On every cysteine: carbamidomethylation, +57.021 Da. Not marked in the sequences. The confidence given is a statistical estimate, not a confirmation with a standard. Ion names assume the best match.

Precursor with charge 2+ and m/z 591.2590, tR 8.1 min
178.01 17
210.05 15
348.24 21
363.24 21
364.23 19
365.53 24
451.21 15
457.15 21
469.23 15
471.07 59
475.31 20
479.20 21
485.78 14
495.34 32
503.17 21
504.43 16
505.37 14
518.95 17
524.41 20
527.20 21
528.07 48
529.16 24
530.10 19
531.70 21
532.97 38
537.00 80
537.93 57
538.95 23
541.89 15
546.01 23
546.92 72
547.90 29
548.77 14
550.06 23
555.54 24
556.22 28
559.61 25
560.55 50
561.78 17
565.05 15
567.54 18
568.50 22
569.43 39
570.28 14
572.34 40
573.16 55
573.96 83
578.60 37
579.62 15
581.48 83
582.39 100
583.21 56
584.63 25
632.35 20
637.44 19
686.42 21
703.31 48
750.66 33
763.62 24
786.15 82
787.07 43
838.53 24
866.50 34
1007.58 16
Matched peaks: a4 at 451.21 | y8²⁺ at 469.23 | b4 at 479.20 | y4 at 503.17 | b5 at 550.06 | prec-H2O²⁺ at 582.39 | y5 at 632.35 | y6 at 703.31 | y7 at 866.50 | b9 at 1007.58
Putative peptide: DEAYAEEQAR
ID confidence: 90%
PTMs: none; Error: +3.2 ppm; Explained intensity: 15%; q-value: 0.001; Taxon: Leishmania infantum; Neutral mass: 1180.503 Da

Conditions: Sample source (organism): Leishmania infantum. Recorded for this sample: material: promastigote cells; genotype: 3xmyc-mCherry::CUL1 tagged; treatment: anti-myc pull-down, bait CUL1; extract: anti-myc immunoprecipitate, on-bead tryptic digest. Enzyme used for proteolysis: trypsin. Spectra from LTQ Orbitrap Velos, fragmentation method CID. MS2 resolution: low (0.5 m/z tolerance).